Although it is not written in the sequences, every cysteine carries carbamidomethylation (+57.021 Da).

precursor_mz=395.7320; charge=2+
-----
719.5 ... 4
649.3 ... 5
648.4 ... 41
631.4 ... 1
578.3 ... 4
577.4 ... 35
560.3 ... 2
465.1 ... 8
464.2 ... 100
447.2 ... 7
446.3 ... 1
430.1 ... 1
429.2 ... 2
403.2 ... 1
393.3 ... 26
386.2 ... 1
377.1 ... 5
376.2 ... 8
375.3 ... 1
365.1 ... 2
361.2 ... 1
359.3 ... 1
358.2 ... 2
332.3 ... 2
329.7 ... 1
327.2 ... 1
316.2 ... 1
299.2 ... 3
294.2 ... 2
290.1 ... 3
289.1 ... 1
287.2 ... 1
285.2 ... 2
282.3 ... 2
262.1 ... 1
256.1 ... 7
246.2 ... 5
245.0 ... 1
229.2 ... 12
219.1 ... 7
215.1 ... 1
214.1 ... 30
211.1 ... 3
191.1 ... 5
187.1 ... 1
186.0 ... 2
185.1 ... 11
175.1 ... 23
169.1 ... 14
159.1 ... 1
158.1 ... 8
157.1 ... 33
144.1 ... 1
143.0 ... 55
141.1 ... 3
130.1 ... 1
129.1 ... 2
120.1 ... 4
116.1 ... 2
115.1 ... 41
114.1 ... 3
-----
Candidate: AAAIAFAR
Confidence: 99%
Alternatives: none close
Mods: none | Precursor error: -0.3 ppm | Matched intensity: 80% | Bonds covered: 7 of 7 | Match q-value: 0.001 | Neutral mass: 789.449 Da | Order not shown by the fragments: none
What each peak is:
mz,ion
115.1,a(2)
120.1,imm(F)
143.0,b(2)
157.1,y(1)-H2O
175.1,y(1)
214.1,b(3)
229.2,y(2)-NH3
246.2,y(2)
299.2,a(4)
376.2,y(3)-NH3
393.3,y(3)
447.2,y(4)-NH3
464.2,y(4)
465.1,y(4)+i
577.4,y(5)
578.3,y(5)+i
648.4,y(6)
649.3,y(6)+i
719.5,y(7)

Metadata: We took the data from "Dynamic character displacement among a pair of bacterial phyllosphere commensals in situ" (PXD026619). The study covers Rhizobium sp. Leaf68 and Sphingomonas sp. Leaf257. Proteins were cut into peptides with trypsin. Instrument: Orbitrap Fusion, HCD. Low-resolution MS/MS; allow 0.5 m/z on fragment masses.